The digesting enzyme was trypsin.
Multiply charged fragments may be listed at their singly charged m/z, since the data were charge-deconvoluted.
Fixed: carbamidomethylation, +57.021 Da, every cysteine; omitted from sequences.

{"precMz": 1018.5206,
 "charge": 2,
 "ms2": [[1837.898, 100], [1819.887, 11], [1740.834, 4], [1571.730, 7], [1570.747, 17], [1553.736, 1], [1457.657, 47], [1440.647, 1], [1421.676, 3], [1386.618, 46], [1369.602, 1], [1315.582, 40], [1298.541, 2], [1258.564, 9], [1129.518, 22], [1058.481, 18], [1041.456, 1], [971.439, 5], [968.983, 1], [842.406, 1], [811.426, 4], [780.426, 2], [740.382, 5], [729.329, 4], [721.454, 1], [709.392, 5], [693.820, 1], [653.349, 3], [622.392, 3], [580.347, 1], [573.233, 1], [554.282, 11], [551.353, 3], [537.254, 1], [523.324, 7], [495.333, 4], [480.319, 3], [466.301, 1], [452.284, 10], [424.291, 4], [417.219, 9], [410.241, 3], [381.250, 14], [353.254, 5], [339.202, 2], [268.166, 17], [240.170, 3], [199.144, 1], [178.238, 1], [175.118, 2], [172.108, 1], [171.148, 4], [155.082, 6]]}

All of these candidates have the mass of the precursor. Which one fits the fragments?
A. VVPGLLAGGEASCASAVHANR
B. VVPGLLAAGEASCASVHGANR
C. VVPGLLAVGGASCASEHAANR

Final answer: B, VVPGLLAAGEASCASVHGANR. Matched b and y ions per candidate: 12 for A, 23 for B and 12 for C.

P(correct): 99%
Labelled peaks:
| m/z | ion |
|---|---|
| 1837.898 | y19 |
| 1457.657 | y15 |
| 1386.618 | y14 |
| 1315.582 | y13 |
| 1129.518 | y11 |
| 1058.481 | y10 |
| 268.166 | int PGL |
| 1570.747 | y16 |
| 381.250 | int PGLL |
| 1819.887 | y19-H2O |
| 554.282 | y5 |
| 452.284 | int PGLLA |
| 1258.564 | y12 |
| 417.219 | y4 |
| 523.324 | int PGLLAA |
| 155.082 | int PG |
| 971.439 | y9 |
| 740.382 | y7 |
| 811.426 | y8 |
| 171.148 | a2 |
| 1740.834 | y18 |
| 729.329 | y15++ |
| 653.349 | y6 |
| 1298.541 | y13-NH3 |
| 175.118 | y1 |
| 1369.602 | y14-NH3 |
| 968.983 | y20++ |
| 693.820 | y14++ |
| 1553.736 | y16-NH3 |
| 466.301 | b5 |
| 1440.647 | y15-NH3 |
| 199.144 | b2 |
| 1041.456 | y10-NH3 |
| 537.254 | y5-NH3 |
| 721.454 | b8 |
| 842.406 | y17++ |